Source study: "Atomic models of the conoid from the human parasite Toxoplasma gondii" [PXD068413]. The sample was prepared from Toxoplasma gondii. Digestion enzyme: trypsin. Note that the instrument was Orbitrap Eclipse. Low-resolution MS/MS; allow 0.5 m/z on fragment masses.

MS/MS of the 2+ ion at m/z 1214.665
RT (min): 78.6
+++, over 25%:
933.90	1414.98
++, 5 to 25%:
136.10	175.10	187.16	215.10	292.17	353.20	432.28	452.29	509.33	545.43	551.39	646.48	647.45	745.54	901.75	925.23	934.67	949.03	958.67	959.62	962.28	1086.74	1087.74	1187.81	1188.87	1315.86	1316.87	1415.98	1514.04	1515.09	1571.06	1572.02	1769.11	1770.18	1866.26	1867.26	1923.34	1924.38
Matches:
1. TIYQGPPTGVVQTQGGVVTLGSIR [near certain, 99%]
Chemical formula: C107H178N30O34; Intensity explained: 86%; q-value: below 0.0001; Protein's organism: Toxoplasma gondii; Measured neutral mass: 2427.315 Da
Identified fragments: 136.10 imm. Y, 175.10 y1, 187.16 a2, 215.10 b2, 432.28 y4, 545.43 y5, 646.48 y6, 647.45 y6+i, 745.54 y7, 901.75 y9, 933.90 y19^2, 958.67 y10, 959.62 y10+i, 962.28 y20^2, 1086.74 y11, 1087.74 y11+i, 1187.81 y12, 1188.87 y12+i, 1315.86 y13, 1316.87 y13+i, 1414.98 y14, 1415.98 y14+i, 1514.04 y15, 1515.09 y15+i, 1571.06 y16, 1572.02 y16+i, 1769.11 y18, 1770.18 y18+i, 1866.26 y19, 1867.26 y19+i, 1923.34 y20, 1924.38 y20+i